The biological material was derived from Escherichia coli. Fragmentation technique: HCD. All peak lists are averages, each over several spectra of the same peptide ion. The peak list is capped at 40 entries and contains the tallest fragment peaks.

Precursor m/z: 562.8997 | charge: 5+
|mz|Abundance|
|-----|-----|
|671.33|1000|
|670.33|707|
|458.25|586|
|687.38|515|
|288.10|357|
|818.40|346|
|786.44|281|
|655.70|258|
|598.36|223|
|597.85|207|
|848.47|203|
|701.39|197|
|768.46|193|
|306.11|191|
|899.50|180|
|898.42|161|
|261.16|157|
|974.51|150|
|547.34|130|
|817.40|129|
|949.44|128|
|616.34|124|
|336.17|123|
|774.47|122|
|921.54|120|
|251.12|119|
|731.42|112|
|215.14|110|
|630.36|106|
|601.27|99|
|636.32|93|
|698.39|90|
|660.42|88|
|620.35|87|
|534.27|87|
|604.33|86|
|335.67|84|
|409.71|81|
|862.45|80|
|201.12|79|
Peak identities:
y(4): 547.34
y(5): 660.42
y(6): 774.47
y(7): 921.54
y(12) 2+: 731.42
y(14) 2+: 848.47
y(17) 3+: 655.70
y(19) 3+: 698.39
y(17)-NH3 2+: 974.51
b(6)-H2O: 601.27
Candidates, best first:
- DGTMTLVGAPATPHKSPEVFNLIMKR (probable)
Modified residues: none